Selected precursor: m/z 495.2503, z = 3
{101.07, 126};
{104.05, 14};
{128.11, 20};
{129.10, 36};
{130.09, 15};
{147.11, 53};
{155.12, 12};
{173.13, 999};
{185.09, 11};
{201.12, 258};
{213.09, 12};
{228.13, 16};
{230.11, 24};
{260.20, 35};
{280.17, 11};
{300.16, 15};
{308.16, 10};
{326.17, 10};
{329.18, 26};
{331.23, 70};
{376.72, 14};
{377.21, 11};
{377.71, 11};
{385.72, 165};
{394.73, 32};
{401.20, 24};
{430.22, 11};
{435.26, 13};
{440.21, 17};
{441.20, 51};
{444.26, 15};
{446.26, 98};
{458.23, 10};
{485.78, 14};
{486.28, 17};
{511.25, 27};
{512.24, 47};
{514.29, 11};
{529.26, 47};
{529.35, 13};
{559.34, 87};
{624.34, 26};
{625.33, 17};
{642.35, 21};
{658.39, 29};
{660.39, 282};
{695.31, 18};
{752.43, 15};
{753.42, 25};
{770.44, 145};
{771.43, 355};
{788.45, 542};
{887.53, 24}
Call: HAAETGQMEQLIR (moderate); GRRNMGFTMDGLK with an M+1 precursor (very low)
Different peptides fit this precursor.
Fragment assignments (best match): {"imm. Q": 101.07, "imm. M": 104.05, "y4": 529.35, "y5": 658.39, "b7": 695.31, "y6-H2O": 771.43}
Further peaks fit a co-eluting peptide: TVQTLDALK, charge 2, m/z 494.79; its peaks: y1 147.11, b2 201.12, y2 260.20, b3 329.18, y3 331.23, y4 446.26, y5 559.34, y6 660.39, y7 788.45

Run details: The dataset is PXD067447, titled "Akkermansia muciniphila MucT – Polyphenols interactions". Source organism: Akkermansia muciniphila ATCC BAA-835. Experimental condition: strain: MucT (ATCC BAA-835); material: cells; medium: basal medium; treatment: vehicle control; time: 12 h. The peptides come from proteins digested with trypsin. Spectra from Orbitrap Exploris 480, fragmentation method HCD.